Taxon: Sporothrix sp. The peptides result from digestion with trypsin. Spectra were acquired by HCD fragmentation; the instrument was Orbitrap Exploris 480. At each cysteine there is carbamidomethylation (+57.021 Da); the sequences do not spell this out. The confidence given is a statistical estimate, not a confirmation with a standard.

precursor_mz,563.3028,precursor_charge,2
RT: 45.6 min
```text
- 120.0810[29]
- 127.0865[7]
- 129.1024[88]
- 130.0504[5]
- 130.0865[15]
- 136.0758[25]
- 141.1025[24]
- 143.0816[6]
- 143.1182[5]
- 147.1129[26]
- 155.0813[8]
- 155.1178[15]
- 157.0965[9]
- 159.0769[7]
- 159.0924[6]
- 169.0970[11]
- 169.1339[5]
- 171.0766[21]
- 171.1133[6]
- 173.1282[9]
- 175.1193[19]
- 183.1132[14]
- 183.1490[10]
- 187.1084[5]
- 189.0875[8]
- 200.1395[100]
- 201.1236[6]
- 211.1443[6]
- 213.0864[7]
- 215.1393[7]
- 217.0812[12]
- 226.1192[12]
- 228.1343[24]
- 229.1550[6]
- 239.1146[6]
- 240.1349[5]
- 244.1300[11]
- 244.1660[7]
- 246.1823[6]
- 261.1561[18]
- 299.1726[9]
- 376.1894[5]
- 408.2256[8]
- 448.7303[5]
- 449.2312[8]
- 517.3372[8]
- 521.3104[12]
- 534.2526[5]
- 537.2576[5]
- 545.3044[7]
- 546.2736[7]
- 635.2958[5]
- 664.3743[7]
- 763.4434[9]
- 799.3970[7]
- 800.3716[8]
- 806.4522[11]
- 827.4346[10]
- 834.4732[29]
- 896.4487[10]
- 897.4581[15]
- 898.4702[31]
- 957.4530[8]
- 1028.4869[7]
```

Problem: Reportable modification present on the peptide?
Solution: Yes, record oxidation on M5.

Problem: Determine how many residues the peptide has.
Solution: 10 residues.

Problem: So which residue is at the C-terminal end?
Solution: Lysine, K.

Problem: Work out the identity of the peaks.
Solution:
  147.11 y1 +K
  246.18 y2 +V
  517.34 y5 +GTL
  664.37 y6 +M[Oxidation]
  827.43 y7 +Y
  898.47 y8 +A
  228.13 b2 +NI
  299.17 b3 +A
  129.10 y1-H2O
  130.09 y1-NH3
  229.16 y2-NH3
  834.47 y8-CH4SO
  200.14 a2
  136.08 Imm-Y

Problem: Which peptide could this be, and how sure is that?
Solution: NIAYM[Oxidation]GTLVK (0.99)

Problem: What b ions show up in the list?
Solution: b2 and b3.

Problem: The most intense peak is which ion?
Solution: The peak at m/z 200.1395 is a2: the first 2 residues (NI), charge 1+, minus CO.

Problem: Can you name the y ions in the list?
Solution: y1, y2, y5, y6, y7 and y8.